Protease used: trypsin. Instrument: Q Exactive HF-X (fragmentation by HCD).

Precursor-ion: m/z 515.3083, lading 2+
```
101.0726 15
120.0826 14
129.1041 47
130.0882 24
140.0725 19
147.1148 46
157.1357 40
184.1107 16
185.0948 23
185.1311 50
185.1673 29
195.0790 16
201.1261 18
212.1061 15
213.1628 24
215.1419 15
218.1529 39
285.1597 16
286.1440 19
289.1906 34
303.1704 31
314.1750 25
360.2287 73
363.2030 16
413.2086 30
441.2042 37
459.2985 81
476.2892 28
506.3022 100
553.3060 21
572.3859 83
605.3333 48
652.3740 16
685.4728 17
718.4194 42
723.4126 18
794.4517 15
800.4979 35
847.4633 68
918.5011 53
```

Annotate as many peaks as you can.
ion	m/z
y1 +K	147.1148
y2 +A	218.1529
y3 +A	289.1906
y4 +A	360.2287
y5 +V	459.2985
y6 +L	572.3859
y7 +L	685.4728
y8 +D	800.4979
y1-H2O	129.1041
y1-NH3	130.0882
y2-NH3	201.1261
b2-H2O	212.1061
b4-NH3	441.2042
b5-H2O	553.3060
b6-H2O	652.3740
b7-H2O	723.4126
b8-H2O	794.4517
a1	101.0726
p-H2O++	506.3022
internal LV-CO	185.1673
internal LV	213.1628

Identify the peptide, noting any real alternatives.
QTDLLVAAAK, probability 99%

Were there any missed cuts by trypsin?
No.

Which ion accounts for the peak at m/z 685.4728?
Ion: y7. m/z: 685.4728. Corresponds to the last 7 residues (LLVAAAK), charge 1+.

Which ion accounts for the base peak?
m/z 506.3022 is labelled p-H2O++, which refers to the whole peptide after loss of water.